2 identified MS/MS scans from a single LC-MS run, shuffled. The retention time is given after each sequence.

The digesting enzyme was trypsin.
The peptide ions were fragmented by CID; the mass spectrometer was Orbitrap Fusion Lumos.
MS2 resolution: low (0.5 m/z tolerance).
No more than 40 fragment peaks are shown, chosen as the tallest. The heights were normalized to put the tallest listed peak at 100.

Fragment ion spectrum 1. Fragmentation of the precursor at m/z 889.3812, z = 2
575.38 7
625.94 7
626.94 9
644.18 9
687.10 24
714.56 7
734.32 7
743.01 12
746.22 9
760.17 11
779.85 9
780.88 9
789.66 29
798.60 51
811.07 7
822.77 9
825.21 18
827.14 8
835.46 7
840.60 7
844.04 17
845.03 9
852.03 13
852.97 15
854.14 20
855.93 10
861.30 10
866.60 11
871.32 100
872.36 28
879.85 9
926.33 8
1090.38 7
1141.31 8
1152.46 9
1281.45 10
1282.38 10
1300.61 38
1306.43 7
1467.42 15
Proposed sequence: DSFQPIHTPEEGEEY
Conf.: 0.99
Other candidates: none close
Peaks accounted for: y5 (625.94) | y12^2+ (714.56) | b13^2+ (734.32) | b14^2+ (798.60) | y14-18^2+ (822.77) | b7 (825.21) | y7 (852.03) | b8 (926.33) | y9 (1090.38) | b10 (1152.46) | b11 (1281.45) | y11-18 (1282.38) | y11 (1300.61) | b13 (1467.42)
RT: 57.4 min

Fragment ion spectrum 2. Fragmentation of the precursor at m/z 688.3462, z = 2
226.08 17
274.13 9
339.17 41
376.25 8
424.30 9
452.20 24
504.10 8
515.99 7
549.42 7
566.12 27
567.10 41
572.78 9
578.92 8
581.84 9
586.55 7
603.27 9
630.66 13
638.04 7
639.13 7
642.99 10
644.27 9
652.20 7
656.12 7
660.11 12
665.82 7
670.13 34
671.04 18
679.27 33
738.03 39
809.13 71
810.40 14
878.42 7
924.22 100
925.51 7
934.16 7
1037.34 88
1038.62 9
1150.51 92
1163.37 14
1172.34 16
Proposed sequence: PQIIDAGDYEVR
Conf.: 0.99
Other candidates: none close
Peaks accounted for: b2 (226.08) | y2 (274.13) | b3 (339.17) | a4 (424.30) | b4 (452.20) | y4 (566.12) | b5 (567.10) | y11-18^2+ (630.66) | b6 (638.04) | p-18^2+ (679.27) | y6 (738.03) | y7 (809.13) | b8 (810.40) | y8 (924.22) | y9 (1037.34) | y10 (1150.51)
RT: 48.1 min